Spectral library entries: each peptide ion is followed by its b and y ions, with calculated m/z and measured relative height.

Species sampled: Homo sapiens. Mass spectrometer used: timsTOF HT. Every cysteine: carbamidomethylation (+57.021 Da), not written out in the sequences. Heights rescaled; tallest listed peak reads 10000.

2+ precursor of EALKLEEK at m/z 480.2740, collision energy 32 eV
* 276.155 -> 10000 <y2>,
* 405.198 -> 4058 <y3>,
* 442.266 -> 1981 <b4>,
* 518.282 -> 9033 <y4>,
* 555.350 -> 5024 <b5>,
* 646.377 -> 6138 <y5>,
* 684.393 -> 3237 <b6>,
* 759.461 -> 8213 <y6>,
* 813.435 -> 2803 <b7>,
* 830.498 -> 1594 <y7>

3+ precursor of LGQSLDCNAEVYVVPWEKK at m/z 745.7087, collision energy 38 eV
* 299.171 -> 5825 <b3>,
* 386.203 -> 4087 <b4>,
* 590.330 -> 2695 <y4>,
* 687.382 -> 6782 <y5>,
* 786.451 -> 5654 <y6>,
* 925.461 -> 2347 <y15^2+>,
* 968.977 -> 3218 <y16^2+>,
* 1048.583 -> 3130 <y8>,
* 1147.651 -> 10000 <y9>,
* 1621.804 -> 3391 <y13>

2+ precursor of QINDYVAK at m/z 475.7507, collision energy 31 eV
* 317.218 -> 4890 <y3>,
* 480.282 -> 7935 <y4>,
* 595.309 -> 9893 <y5>,
* 709.352 -> 10000 <y6>,
* 822.436 -> 7280 <y7>

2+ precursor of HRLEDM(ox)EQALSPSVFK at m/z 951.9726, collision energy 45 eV
* 294.181 -> 10000 <y2>,
* 577.334 -> 10000 <y5>,
* 651.321 -> 8267 <b5>,
* 664.366 -> 9468 <y6>,
* 848.488 -> 6401 <y8>,
* 1239.579 -> 4133 <b10>,
* 1252.624 -> 4800 <y11>

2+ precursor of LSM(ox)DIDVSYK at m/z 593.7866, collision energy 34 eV
* 310.176 -> 2063 <y2>,
* 348.159 -> 4761 <b3>,
* 397.208 -> 7778 <y3>,
* 463.186 -> 3650 <b4>,
* 496.277 -> 10000 <y4>,
* 611.304 -> 4443 <y5>,
* 724.388 -> 4919 <y6>,
* 839.415 -> 3809 <y7>,
* 986.450 -> 2698 <y8>,
* 1073.482 -> 5952 <y9>

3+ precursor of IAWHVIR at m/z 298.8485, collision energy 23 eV
* 288.203 -> 3049 <y2>,
* 355.708 -> 4685 <y5^2+>,
* 387.271 -> 10000 <y3>,
* 524.330 -> 3384 <y4>,
* 710.410 -> 1710 <y5>

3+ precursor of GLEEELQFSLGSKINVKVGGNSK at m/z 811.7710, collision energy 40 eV
* 300.155 -> 7178 <b3>,
* 429.198 -> 4443 <b4>,
* 462.231 -> 4956 <y5>,
* 558.241 -> 3162 <b5>,
* 561.299 -> 3503 <y6>,
* 644.373 -> 4785 <y13^2+>,
* 671.325 -> 6069 <b6>,
* 689.394 -> 8291 <y7>,
* 700.915 -> 4871 <y14^2+>,
* 744.431 -> 6582 <y15^2+>,
* 799.383 -> 2649 <b7>,
* 817.965 -> 6924 <y16^2+>,
* 881.994 -> 7007 <y17^2+>,
* 902.505 -> 4272 <y9>,
* 938.536 -> 6753 <y18^2+>,
* 986.541 -> 4871 <b18^2+>,
* 1003.057 -> 10000 <y19^2+>,
* 1015.589 -> 4443 <y10>,
* 1043.563 -> 2307 <b20^2+>,
* 1067.579 -> 5215 <y20^2+>,
* 1132.100 -> 3503 <y21^2+>,
* 1287.738 -> 3760 <y13>,
* 1634.922 -> 5557 <y16>

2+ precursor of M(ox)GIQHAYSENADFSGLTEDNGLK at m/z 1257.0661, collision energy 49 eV
* 431.261 -> 6987 <y4>,
* 583.266 -> 10000 <b5>,
* 654.303 -> 3252 <b6>,
* 675.331 -> 5664 <y6>,
* 817.366 -> 7710 <b7>,
* 904.398 -> 3735 <b8>,
* 1033.516 -> 4338 <y10>,
* 1218.521 -> 6504 <b11>,
* 1480.616 -> 3494 <b13>,
* 1480.691 -> 3013 <y14>